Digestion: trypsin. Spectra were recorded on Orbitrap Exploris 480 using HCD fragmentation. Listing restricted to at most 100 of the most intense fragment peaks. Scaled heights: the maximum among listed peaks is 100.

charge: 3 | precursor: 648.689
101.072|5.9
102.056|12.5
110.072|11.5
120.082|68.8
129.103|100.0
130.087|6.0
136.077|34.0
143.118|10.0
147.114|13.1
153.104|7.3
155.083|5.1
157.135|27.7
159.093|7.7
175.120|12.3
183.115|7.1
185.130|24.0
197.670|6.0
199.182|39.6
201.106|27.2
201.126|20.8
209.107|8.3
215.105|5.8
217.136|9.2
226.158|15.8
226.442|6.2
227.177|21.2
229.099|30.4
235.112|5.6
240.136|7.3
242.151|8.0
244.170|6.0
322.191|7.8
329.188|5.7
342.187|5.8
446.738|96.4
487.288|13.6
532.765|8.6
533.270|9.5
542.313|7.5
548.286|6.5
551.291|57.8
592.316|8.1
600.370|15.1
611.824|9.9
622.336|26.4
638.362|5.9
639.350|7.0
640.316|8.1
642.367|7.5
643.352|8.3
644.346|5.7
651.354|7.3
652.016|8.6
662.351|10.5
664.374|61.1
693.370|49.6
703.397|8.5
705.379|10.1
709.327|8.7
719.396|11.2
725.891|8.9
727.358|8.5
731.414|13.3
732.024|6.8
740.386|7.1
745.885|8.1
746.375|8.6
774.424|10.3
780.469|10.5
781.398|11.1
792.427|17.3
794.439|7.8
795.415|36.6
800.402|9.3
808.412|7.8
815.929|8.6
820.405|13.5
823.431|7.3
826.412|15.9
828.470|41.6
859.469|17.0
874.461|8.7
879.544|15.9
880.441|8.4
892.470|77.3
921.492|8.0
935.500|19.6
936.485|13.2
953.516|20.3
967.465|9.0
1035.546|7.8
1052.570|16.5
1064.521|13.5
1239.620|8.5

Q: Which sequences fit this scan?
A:
  IISFKNYSVPMIGSM[Oxidation]IK	secure, 99%

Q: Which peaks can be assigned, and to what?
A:
  120.082 imm F
  129.103 y1-H2O
  130.087 y1-NH3
  136.077 imm Y
  147.114 y1
  199.182 a2
  227.177 b2
  342.187 internal PMI
  446.738 y8²⁺
  487.288 y5-CH4SO
  551.291 y5
  664.374 y6
  725.891 b13²⁺
  731.414 y7-CH4SO
  795.415 y7
  815.929 y14²⁺
  828.470 y8-CH4SO
  874.461 y8-H2O
  892.470 y8
  935.500 b8-H2O
  936.485 b8-NH3
  953.516 b8
  1035.546 b9-NH3

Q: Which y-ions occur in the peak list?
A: y1, y5, y6, y7, y8 and y14.

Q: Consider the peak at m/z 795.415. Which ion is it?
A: The ion at m/z 795.415 is y7, corresponding to the last 7 residues (MIGSMIK), charge 1+.

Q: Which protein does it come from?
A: CoB--CoM heterodisulfide reductase 1 iron-sulfur subunit A (DEACI_0457, A0A8S0W1S7), residues 576 to 592.

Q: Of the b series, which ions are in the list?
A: b2, b8 and b13.